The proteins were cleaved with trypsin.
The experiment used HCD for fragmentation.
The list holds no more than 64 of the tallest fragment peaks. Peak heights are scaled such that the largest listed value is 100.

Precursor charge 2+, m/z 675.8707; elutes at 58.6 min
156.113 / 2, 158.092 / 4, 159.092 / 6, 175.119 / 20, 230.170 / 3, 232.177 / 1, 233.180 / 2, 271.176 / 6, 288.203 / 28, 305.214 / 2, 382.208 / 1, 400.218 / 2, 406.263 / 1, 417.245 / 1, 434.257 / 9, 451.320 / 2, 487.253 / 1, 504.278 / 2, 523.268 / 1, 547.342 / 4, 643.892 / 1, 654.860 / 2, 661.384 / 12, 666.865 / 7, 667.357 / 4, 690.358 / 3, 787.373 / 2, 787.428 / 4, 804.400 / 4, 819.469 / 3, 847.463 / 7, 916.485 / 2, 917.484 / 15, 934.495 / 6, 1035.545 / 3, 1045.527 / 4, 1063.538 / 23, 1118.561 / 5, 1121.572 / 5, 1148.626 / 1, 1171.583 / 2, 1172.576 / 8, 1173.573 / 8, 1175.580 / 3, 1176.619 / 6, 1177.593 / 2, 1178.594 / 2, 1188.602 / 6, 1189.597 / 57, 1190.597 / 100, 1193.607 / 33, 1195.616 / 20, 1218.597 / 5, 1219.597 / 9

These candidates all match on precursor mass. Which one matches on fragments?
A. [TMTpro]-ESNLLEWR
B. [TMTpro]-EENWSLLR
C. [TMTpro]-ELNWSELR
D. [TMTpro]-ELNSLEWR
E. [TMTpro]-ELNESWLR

C, which is [TMTpro]-ELNWSELR.

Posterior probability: 0.99
Labelled peaks: y1-NH3+ 158.092; imm(W) 159.092; y1+ 175.119; y2-NH3+ 271.176; y2+ 288.203; cleaved tag 305.214; y3-NH3+ 400.218; a1+ 406.263; y3+ 417.245; b1+ 434.257; y4-NH3+ 487.253; y4+ 504.278; b2+ 547.342; b3+ 661.384; precursor-H2O++ 666.865; precursor-NH3++ 667.357; y5+ 690.358; y6-NH3+ 787.373; y6+ 804.400; a4+ 819.469; b4+ 847.463; b5-H2O+ 916.485; y7+ 917.484; b5+ 934.495; a6+ 1035.545; b6-H2O+ 1045.527; b6+ 1063.538; a7+ 1148.626; b7+ 1176.619